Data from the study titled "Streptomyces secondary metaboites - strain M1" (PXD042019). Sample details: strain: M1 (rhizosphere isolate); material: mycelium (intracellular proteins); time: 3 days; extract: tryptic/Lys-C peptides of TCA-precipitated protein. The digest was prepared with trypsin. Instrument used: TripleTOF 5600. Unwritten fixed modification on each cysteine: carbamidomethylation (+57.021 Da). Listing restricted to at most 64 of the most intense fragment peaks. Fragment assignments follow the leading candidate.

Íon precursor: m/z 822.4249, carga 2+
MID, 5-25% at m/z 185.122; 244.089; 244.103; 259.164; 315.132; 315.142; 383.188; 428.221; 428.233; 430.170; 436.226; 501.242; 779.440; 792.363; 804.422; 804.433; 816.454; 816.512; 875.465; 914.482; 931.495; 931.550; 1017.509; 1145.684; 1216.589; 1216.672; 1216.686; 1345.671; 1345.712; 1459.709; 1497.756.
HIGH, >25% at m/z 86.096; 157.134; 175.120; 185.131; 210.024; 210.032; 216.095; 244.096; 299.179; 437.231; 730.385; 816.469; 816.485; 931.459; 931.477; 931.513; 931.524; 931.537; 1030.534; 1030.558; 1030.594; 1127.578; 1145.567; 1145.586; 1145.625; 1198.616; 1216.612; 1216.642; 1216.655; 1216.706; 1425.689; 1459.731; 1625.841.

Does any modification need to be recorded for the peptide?
No modifications to list.

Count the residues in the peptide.
It has 15 residues.

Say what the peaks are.
816.469 [y7] | 931.495 [y8 +D] | 1030.558 [y9 +V] | 1145.586 [y10 +D] | 1216.642 [y11 +A] | 1345.671 [y12 +E] | 1459.709 [y13 +N] | 185.131 [b2 +AL] | 428.221 [b4 +NE] | 1497.756 [b14] | 914.482 [y8-NH3] | 1127.578 [y10-H2O] | 1198.616 [y11-H2O] | 157.134 [a2] | 315.132 [internal NEA] | 86.096 [imm. L/I]

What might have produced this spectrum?
ALNEADVDNNRATLK
Match probability: 0.99
Alternative assignments: n/a

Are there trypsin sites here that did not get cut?
Missed sites: 1, after R11.

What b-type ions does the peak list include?
b2, b4 and b14.